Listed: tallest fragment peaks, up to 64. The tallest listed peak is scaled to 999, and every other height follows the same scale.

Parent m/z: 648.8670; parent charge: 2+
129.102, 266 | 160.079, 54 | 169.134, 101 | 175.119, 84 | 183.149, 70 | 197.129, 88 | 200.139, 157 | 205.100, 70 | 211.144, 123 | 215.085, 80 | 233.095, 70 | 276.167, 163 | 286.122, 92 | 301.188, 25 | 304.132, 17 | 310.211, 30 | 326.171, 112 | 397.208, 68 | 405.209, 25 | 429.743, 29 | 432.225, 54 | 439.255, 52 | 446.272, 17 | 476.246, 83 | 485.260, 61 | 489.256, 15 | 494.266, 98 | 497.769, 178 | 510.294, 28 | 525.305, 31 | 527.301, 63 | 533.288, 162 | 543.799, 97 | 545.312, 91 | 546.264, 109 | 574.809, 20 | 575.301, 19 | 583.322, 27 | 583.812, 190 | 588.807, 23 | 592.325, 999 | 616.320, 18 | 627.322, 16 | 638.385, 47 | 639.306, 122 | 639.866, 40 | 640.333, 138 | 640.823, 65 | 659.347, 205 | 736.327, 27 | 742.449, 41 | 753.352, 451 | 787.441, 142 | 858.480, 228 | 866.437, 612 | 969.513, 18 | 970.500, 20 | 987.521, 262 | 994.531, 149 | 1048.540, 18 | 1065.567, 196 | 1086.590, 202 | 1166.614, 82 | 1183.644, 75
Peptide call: IPVEAKINQER, 99%
Modified residues: none
Molecular formula: C56H97N17O18
Calculated mass: 1295.7197 Da
Precursor error: -0.2 ppm
Order not fixed by the main ion series: Q9-E10
Fragment matches: 169.134 int(PV-CO), 175.119 y1, 183.149 a2, 197.129 int(PV), 200.139 int(AK), 211.144 b2, 310.211 b3, 326.171 int(PVE), 397.208 int(PVEA), 429.743 y7 2+, 432.225 y3, 439.255 b4, 485.260 y8-H2O 2+, 494.266 y8 2+, 510.294 b5, 525.305 int(PVEAK), 543.799 y9 2+, 546.264 y4, 583.322 y10-H2O 2+, 583.812 y10-NH3 2+, 592.325 y10 2+, 638.385 b6, 639.866 p-H2O 2+, 659.347 y5, 787.441 y6, 858.480 y7, 969.513 y8-H2O, 970.500 y8-NH3, 987.521 y8, 1086.590 y9, 1166.614 y10-NH3, 1183.644 y10

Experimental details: Experimental condition: run type: standard. Fragmentation was carried out by HCD. Source: synthetic peptides.